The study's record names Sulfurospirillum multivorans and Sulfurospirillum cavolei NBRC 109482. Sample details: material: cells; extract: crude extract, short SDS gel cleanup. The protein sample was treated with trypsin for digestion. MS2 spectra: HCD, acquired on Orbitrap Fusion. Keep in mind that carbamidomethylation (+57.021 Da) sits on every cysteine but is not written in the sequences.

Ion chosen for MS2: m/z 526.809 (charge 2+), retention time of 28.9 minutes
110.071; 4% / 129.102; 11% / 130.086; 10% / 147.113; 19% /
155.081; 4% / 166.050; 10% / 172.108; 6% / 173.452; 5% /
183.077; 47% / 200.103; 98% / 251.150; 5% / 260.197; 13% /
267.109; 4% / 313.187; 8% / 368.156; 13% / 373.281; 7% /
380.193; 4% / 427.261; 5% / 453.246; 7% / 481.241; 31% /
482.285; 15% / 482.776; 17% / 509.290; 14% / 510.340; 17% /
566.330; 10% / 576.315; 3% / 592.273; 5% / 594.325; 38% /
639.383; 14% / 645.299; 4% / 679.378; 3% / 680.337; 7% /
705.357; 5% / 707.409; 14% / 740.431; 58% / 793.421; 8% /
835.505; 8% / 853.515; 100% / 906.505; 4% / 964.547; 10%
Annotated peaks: 147.113 is y1 +K | 260.197 is y2 +L | 373.281 is y3 +I | 510.340 is y4 +H | 639.383 is y5 +E | 740.431 is y6 +T | 853.515 is y7 +L | 427.261 is y7++ | 200.103 is b2 +AQ | 313.187 is b3 +L | 680.337 is b6 +TEH | 793.421 is b7 +I | 906.505 is b8 +L | 129.102 is y1-H2O | 130.086 is y1-NH3 | 835.505 is y7-H2O | 964.547 is y8-NH3 | 482.285 is y8-H2O++ | 482.776 is y8-NH3++ | 183.077 is b2-NH3 | 172.108 is a2 | 251.150 is int. HI | 267.109 is int. EH | 368.156 is int. TEH | 380.193 is int. EHI | 481.241 is int. LTEH | 110.071 is immonium H
Possible identities:
* AQLTEHILK - 99%
Elemental formula: C47H81N13O14
Calculated monoisotopic mass: 1051.6026 Da
Explained intensity: 82%
Backbone bonds with an ion: 7 of 8
Precursor neutral mass: 1051.603 Da
Order not fixed by the main ion series: A1-Q2